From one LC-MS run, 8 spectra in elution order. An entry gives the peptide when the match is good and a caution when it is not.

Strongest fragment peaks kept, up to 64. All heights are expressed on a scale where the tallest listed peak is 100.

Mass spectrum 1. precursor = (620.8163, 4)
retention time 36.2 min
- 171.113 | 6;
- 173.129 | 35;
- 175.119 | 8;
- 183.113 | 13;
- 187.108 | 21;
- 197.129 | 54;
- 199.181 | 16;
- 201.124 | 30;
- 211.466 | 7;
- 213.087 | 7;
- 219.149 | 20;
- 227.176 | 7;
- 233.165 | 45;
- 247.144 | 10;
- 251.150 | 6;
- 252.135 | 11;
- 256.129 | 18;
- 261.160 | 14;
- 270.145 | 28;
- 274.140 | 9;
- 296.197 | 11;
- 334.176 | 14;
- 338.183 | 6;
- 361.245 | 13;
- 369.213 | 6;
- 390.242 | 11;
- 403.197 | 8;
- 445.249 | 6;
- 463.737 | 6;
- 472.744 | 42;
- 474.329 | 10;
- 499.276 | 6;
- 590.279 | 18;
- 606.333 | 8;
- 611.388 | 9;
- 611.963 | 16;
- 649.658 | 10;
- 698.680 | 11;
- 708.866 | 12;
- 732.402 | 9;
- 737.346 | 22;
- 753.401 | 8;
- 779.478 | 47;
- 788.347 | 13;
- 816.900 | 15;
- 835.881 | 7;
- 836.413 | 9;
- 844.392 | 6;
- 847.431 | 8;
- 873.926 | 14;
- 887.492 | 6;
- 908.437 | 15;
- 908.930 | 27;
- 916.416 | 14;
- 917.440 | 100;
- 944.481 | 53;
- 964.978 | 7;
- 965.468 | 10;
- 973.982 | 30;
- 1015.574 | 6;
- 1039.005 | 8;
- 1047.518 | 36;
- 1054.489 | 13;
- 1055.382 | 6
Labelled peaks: no assignments
Peptide: no peptide assigned

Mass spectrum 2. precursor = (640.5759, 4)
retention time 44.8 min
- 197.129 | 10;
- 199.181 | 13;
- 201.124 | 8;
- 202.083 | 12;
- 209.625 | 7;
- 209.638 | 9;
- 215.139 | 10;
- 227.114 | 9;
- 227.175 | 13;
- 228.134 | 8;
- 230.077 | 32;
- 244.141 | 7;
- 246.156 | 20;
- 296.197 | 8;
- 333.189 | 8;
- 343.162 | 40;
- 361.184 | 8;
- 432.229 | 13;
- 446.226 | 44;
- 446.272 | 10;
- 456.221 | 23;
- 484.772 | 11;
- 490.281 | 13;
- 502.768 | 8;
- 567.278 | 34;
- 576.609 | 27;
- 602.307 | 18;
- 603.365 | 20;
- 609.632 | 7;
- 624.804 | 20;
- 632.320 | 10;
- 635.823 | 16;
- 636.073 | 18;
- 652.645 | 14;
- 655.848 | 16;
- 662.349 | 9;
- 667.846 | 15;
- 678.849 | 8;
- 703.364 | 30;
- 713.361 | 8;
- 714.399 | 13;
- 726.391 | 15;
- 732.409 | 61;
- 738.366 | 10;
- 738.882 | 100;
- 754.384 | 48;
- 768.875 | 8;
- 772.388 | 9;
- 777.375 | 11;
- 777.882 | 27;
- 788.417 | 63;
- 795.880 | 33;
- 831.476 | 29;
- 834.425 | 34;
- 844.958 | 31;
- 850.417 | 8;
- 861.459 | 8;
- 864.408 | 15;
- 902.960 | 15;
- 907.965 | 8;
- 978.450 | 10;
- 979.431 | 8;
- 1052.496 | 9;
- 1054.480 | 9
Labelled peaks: no assignments
Peptide: not identified

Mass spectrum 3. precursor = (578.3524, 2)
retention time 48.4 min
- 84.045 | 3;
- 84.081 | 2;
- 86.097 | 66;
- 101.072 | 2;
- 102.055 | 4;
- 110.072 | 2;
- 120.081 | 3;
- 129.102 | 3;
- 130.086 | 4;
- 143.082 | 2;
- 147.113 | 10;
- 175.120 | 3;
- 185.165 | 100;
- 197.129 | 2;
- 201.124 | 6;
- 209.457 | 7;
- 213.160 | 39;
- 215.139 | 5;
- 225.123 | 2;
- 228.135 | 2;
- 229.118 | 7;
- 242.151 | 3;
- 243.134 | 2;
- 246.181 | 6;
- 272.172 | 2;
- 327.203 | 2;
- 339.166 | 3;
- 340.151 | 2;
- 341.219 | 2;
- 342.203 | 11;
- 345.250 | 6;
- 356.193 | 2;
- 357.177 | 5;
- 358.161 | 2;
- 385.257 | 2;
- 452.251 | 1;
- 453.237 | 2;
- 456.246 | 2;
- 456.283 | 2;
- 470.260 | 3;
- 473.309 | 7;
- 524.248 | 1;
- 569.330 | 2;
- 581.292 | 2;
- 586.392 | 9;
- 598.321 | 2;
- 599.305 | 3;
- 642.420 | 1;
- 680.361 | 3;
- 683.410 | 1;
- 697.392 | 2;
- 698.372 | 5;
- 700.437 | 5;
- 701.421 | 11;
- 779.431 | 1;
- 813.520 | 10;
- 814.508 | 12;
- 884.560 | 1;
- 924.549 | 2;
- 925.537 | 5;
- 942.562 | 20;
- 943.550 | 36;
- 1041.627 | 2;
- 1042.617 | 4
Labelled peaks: 147.11 (y(1) +K), 701.42 (y(7)), 814.51 (y(8) +L), 943.55 (y(9) +E), 1042.62 (y(10) +V), 213.16 (b(2) +IV), 342.20 (b(3) +E), 129.10 (y(1)-H2O), 130.09 (y(1)-NH3), 683.41 (y(7)-H2O), 925.54 (y(9)-H2O), 185.17 (a(2)), 201.12 (int(VE-CO)), 215.14 (int(EL-CO)), 225.12 (int(EL-H2O)), 229.12 (int(VE)), 243.13 (int(EL)), 84.05 (imm. E-H2O), 84.08 (imm. K-NH3), 86.10 (imm. L/I), 102.06 (imm. E)
Peptide: IVELGEVVLGK
Est. probability: 75%
Other possibilities: n/a

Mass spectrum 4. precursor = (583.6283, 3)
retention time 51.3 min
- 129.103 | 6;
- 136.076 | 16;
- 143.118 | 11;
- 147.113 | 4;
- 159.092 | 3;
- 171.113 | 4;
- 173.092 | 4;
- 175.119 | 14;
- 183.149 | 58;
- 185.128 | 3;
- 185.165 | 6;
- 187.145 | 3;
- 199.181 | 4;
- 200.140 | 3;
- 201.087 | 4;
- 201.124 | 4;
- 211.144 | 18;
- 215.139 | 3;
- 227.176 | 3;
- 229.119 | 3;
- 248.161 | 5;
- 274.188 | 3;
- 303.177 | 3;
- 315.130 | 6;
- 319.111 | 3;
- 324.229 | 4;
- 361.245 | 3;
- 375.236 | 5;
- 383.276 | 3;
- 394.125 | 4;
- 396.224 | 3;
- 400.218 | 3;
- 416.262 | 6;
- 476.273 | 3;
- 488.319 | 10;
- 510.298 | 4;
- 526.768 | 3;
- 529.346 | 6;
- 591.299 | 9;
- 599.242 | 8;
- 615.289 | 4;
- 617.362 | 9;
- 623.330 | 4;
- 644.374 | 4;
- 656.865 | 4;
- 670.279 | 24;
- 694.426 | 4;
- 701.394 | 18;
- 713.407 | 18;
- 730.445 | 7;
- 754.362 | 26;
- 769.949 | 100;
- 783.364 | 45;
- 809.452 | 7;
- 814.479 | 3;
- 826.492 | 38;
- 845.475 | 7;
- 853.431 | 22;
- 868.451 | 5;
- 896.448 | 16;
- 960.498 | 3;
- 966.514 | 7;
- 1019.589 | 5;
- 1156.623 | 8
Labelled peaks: no assignments
Peptide: no confident match

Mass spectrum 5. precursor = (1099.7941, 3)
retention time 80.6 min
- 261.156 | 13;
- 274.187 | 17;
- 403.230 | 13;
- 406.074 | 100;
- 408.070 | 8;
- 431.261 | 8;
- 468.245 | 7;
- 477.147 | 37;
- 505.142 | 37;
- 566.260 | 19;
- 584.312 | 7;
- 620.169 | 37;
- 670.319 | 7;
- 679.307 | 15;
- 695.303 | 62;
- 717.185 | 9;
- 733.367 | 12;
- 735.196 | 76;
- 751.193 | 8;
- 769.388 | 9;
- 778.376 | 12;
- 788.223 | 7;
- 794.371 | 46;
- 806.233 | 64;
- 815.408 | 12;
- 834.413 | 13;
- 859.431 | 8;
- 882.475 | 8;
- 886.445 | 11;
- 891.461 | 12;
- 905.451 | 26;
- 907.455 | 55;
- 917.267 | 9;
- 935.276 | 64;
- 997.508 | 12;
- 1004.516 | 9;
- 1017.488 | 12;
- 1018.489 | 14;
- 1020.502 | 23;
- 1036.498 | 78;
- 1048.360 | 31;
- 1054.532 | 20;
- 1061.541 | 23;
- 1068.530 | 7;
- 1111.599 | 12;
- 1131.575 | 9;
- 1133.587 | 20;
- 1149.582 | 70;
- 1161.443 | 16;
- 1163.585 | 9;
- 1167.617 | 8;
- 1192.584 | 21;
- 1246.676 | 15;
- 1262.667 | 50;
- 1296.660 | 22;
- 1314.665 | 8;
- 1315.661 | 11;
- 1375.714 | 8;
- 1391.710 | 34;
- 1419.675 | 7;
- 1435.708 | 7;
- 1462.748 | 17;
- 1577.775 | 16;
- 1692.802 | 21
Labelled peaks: no assignments
Peptide: unknown

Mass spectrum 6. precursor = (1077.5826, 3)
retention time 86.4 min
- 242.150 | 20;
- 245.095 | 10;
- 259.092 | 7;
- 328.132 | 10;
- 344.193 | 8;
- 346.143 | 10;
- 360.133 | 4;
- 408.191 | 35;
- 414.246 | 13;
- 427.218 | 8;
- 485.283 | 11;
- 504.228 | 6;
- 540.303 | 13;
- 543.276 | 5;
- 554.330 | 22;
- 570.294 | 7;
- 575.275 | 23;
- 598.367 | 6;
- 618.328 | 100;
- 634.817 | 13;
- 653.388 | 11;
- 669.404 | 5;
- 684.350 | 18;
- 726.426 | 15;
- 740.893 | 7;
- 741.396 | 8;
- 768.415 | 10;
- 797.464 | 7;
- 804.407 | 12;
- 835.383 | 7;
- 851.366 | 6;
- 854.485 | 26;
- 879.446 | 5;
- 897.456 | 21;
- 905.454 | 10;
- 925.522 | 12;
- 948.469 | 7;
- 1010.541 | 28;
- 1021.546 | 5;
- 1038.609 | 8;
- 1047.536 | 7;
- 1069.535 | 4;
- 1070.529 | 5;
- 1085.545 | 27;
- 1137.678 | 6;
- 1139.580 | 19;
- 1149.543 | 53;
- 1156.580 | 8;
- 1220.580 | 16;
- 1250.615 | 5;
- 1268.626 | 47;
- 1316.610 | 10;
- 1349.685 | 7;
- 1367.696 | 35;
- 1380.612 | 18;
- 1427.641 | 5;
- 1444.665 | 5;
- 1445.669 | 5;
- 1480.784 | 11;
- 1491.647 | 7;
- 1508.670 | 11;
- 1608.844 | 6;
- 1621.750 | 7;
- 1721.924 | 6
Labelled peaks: no assignments
Peptide: unidentified

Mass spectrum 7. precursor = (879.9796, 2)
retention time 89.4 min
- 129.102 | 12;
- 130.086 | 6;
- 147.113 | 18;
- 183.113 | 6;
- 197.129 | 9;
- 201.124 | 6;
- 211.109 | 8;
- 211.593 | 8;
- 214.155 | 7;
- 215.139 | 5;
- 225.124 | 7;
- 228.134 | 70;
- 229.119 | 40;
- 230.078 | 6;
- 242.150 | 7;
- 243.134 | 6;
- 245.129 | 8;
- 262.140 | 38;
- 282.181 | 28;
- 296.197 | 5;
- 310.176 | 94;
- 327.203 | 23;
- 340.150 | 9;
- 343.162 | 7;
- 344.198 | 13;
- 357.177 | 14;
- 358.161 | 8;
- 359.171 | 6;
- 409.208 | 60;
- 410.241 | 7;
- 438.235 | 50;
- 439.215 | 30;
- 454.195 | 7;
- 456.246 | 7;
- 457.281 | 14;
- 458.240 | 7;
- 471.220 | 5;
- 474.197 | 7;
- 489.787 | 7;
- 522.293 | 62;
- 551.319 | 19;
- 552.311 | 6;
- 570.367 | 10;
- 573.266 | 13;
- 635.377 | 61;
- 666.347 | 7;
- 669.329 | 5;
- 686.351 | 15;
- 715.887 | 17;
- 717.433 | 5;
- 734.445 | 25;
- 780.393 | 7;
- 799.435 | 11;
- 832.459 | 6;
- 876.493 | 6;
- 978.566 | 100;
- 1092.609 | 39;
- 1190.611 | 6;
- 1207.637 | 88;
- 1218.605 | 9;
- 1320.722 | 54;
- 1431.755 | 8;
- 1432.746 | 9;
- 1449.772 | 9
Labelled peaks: no assignments
Peptide: unassigned

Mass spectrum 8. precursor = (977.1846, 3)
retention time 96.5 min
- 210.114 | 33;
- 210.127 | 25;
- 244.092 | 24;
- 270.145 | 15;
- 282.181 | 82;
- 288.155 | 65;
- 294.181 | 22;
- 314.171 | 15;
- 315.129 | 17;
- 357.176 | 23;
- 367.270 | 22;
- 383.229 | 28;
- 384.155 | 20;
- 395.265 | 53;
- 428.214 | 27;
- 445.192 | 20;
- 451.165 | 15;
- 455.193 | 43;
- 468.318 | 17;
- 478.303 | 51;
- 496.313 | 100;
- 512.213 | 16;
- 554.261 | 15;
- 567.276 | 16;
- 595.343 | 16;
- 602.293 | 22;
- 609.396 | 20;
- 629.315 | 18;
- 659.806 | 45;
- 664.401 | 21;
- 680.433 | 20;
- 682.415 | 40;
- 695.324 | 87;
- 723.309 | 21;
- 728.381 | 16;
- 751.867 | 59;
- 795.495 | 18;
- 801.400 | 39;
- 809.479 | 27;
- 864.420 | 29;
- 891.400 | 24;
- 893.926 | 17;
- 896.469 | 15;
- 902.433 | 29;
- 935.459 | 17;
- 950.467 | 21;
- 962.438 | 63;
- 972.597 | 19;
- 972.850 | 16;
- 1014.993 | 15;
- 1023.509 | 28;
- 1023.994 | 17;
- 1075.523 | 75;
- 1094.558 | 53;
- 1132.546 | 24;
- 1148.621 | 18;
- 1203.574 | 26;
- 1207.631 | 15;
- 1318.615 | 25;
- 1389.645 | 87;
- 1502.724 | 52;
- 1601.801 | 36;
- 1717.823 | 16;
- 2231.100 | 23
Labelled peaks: no assignments
Peptide: unknown

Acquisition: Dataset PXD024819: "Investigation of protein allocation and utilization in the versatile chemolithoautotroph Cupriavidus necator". The sample material stems from Cupriavidus necator H16. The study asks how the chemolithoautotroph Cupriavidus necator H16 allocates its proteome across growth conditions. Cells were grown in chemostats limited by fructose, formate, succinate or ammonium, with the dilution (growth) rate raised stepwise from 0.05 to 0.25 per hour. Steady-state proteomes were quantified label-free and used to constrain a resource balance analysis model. Experimental condition: strain: H16 (DSM 428); genome: GCA_000009285.2; material: whole cells; setting: chemostat steady state; medium: minimal medium, ammonium limitation (fructose carbon source); dilution rate: 0.25 per hour. Proteins were proteolysed with trypsin. Peptides were fragmented with HCD and the spectra were recorded on Q Exactive HF.